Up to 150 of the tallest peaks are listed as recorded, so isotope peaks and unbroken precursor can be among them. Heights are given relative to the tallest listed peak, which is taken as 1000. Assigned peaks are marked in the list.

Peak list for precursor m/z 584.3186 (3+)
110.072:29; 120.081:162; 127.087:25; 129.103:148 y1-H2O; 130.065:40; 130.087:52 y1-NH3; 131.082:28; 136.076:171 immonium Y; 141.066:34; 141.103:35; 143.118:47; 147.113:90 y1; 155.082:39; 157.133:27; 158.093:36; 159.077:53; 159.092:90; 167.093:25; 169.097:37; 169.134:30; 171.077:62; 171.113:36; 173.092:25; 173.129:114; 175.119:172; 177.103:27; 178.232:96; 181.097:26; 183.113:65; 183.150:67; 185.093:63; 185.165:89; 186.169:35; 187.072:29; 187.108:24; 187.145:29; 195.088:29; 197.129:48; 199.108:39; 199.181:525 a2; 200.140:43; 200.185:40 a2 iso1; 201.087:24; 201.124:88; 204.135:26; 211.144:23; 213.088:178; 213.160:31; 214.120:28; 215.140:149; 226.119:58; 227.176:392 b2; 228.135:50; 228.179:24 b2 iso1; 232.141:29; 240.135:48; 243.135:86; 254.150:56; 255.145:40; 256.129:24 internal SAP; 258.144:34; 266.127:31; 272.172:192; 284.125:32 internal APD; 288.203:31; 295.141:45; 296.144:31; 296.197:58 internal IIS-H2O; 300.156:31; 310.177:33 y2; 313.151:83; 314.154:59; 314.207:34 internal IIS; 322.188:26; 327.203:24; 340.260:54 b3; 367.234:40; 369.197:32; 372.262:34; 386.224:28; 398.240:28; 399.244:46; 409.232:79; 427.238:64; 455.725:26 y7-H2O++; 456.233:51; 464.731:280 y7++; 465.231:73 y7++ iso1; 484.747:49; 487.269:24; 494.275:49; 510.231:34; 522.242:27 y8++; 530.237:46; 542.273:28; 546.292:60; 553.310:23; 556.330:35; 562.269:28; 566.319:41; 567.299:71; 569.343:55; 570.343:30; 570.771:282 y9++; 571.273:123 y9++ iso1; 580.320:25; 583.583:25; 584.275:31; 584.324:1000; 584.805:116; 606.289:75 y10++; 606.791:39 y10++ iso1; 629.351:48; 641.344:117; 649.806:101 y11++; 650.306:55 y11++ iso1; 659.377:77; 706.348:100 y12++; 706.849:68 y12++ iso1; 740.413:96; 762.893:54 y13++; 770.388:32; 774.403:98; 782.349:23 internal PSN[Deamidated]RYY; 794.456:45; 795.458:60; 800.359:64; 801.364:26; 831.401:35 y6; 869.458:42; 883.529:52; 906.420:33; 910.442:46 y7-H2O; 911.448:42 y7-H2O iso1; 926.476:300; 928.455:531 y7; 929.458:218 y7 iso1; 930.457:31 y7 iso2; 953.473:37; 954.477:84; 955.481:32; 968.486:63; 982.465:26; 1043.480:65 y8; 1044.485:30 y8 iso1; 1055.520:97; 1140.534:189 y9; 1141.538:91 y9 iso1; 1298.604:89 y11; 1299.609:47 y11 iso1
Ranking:
1. LLIISAPDPSN[Deamidated]RYYK | 95%
Error: +2.2 ppm | Share of listed intensity explained: 39% | Backbone bonds with an ion: 10 of 14 | Taxon: Homo sapiens | Stretches of unproven order: S10-Y13

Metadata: Sample organism: Homo sapiens. Protein cleavage by trypsin. Instrument: Orbitrap Fusion Lumos, HCD.